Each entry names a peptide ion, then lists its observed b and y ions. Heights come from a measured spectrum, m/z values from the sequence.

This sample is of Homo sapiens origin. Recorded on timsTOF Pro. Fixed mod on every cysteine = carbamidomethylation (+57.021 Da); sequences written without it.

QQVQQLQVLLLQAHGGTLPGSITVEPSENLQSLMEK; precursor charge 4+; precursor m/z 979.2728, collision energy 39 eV
638.316	100 <y11++>
978.555	80 <b18++>
1212.607	80 <y23++>
802.895	72 <y14++>
276.155	71 <y2>
607.312	67 <y5>
702.837	58 <y12++>
407.196	55 <y3>
1320.229	50 <b25++>
1275.625	47 <y11>
922.013	44 <b17++>
962.498	43 <y8>
1027.081	43 <b19++>
1065.605	43 <b9>

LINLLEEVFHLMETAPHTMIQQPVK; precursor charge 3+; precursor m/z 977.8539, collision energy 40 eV
1183.088	100 <y20++>
930.977	94 <y16++>
862.447	69 <y15++>
341.218	65 <b3>
1353.193	58 <y23++>
675.864	57 <y12++>
805.905	56 <y14++>
1167.105	53 <b20++>
589.821	51 <y10++>
712.435	46 <y6>
1118.566	42 <y19++>
567.386	39 <b5>
454.302	35 <b4>
791.421	33 <b13++>
1004.511	32 <y17++>
924.540	28 <b8>
1239.630	26 <y21++>
1208.667	20 <b10>
1054.045	12 <y18++>
696.429	11 <b6>
944.523	11 <y8>

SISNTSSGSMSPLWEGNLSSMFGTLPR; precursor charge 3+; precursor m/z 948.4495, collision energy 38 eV
272.166	100 <y5++>
590.278	79 <b6>
272.172	73 <y2>
385.256	67 <y3>
952.404	65 <b10>
543.325	63 <y5>
690.393	54 <y6>
908.466	54 <y8>
995.498	54 <y9>
902.956	46 <y16++>
946.472	45 <y17++>
1171.051	42 <y22++>
1108.582	41 <y10>
486.303	39 <y4>
821.434	38 <y7>
503.246	29 <b5>
1221.575	26 <y23++>
1039.436	22 <b11>
677.310	18 <b7>
1408.689	16 <y13>
1435.652	13 <b14>
1249.573	6 <b13>

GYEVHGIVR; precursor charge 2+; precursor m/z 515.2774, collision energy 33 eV
581.352	100 <y5>
444.293	74 <y4>
680.420	73 <y6>
809.463	72 <y7>
643.283	54 <b6>

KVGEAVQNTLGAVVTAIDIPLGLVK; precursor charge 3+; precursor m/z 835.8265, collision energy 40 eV
826.442	100 <b8>
634.354	93 <b13++>
484.313	92 <y9++>
927.489	84 <b9>
246.181	81 <y2>
549.301	78 <b11++>
967.619	69 <y9>
416.287	67 <y4>
626.424	67 <y6>
584.820	65 <b12++>
485.272	64 <b5>
734.412	64 <b15++>
570.355	60 <y11++>
854.535	58 <y8>
826.473	56 <b17++>
1040.573	56 <b10>
739.508	50 <y7>
1366.769	44 <b14>
769.930	42 <b16++>
1139.703	40 <y11>
1267.700	40 <b13>
414.235	32 <b4>
584.340	24 <b6>
1238.772	21 <y12>
1097.595	17 <b11>
1038.656	16 <y10>
1168.632	15 <b12>
520.790	9 <b10++>

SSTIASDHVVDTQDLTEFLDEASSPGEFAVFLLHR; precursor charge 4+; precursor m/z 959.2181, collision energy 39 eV
785.373	100 <b15++>
887.942	73 <y16++>
973.953	72 <b18++>
835.897	70 <b16++>
900.418	62 <b17++>
730.388	57 <y13++>
1030.495	54 <b19++>
728.831	53 <b14++>
686.872	52 <y12++>
547.272	44 <b6>
671.318	44 <b13++>
425.262	43 <y3>
643.356	41 <y11++>
944.484	39 <y17++>
538.346	38 <y4>
799.358	38 <b8>
855.520	37 <y7>
830.428	36 <y15++>
765.907	34 <y14++>
276.119	32 <b3>
784.483	31 <y6>
1018.018	29 <y18++>
1112.522	28 <b11>
1231.564	27 <b23++>
1082.539	25 <y19++>
1131.631	23 <y9>
1133.063	23 <y20++>
1285.705	22 <y11>
1323.606	15 <b25++>
997.495	12 <b10>
685.414	11 <y5>
1569.739	5 <b15>

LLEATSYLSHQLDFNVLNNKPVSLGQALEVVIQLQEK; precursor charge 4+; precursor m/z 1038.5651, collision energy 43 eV
599.856	100 <y10++>
758.441	90 <y6>
1249.158	86 <b22++>
1030.028	84 <b18++>
1356.716	79 <b12>
1441.756	78 <b26++>
973.007	76 <b17++>
1087.050	62 <b19++>
404.214	60 <y3>
916.465	60 <b16++>
809.909	57 <b14++>
857.509	54 <y7>
866.931	52 <b15++>
1047.102	50 <y19++>
956.578	47 <y8>
645.357	46 <y5>
1349.216	46 <b24++>
517.298	43 <y4>
1518.840	41 <y27++>
528.303	35 <b5>
1243.632	33 <b11>
1160.665	30 <y21++>
1085.620	26 <y9>
1198.704	23 <y10>

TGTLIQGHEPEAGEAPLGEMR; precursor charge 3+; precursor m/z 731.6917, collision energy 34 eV
910.933	100 <y17++>
582.288	92 <b11++>
617.807	92 <b12++>
469.241	89 <b9++>
773.397	83 <y7>
746.357	70 <b15++>
492.223	62 <y4>
646.318	57 <b13++>
486.292	54 <b5>
628.801	51 <y12++>
373.208	50 <b4>
959.461	50 <y9>
1030.499	50 <y10>
1159.541	44 <y11>
710.839	34 <b14++>
1234.606	31 <b12>
702.360	27 <y6>
1256.594	18 <y12>
937.474	7 <b9>

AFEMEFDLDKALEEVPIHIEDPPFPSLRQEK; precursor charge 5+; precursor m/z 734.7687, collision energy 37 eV
599.833	100 <y10++>
429.246	92 <y7++>
952.007	52 <y16++>
608.238	51 <b5>
857.484	49 <y7>
551.306	38 <y9++>
846.939	34 <y14++>
1187.126	33 <y20++>
1130.584	32 <y19++>
778.409	28 <y13++>
348.155	26 <b3>
1198.658	26 <y10>
1101.605	15 <y9>
760.431	9 <y6>
1222.645	7 <y21++>
1004.552	4 <y8>
560.315	4 <y4>
705.834	4 <b12++>